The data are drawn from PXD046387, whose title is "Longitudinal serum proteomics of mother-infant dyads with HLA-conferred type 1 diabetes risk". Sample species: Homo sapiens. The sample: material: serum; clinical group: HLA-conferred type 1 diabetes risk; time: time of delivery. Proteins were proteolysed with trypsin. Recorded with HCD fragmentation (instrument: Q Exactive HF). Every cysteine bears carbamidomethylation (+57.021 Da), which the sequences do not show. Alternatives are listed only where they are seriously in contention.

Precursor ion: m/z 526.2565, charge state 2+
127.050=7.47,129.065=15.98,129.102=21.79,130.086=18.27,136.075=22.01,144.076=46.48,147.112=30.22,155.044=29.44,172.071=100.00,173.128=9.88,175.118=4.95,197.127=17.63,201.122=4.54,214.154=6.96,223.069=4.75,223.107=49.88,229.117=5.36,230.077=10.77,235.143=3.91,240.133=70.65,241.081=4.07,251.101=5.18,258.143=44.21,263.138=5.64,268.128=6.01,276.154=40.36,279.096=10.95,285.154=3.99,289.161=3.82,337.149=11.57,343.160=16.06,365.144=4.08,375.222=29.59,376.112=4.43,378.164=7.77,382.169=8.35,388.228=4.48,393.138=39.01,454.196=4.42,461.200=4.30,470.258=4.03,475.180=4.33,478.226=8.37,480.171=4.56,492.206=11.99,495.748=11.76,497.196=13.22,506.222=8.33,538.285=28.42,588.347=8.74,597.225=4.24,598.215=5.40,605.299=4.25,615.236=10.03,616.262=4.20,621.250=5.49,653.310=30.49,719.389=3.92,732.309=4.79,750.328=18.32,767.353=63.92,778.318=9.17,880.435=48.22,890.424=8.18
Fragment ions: 147.11 y1 +K; 276.15 y2 +E; 375.22 y3 +V; 538.29 y4 +Y; 653.31 y5 +D; 767.35 y6 +N; 880.44 y7 +I; 172.07 b1 +[Carbamyl]-Q; 285.15 b2 +I; 129.10 y1-H2O; 130.09 y1-NH3; 258.14 y2-H2O; 750.33 y6-NH3; 268.13 b2-NH3; 382.17 b3-NH3; 497.20 b4-NH3; 144.08 a1; 201.12 int. VE-CO; 229.12 int. VE; 230.08 int. ND; 235.14 int. YV-CO; 251.10 int. DY-CO; 263.14 int. YV; 279.10 int. DY; 343.16 int. IND; 378.16 int. DYV; 393.14 int. NDY; 492.21 int. NDYV; 506.22 int. INDY; 136.08 Imm-Y
Top candidate: [Carbamyl]-QINDYVEK
Match probability: 75%
Lower-ranked matches: none
Measured neutral mass: 1050.498 Da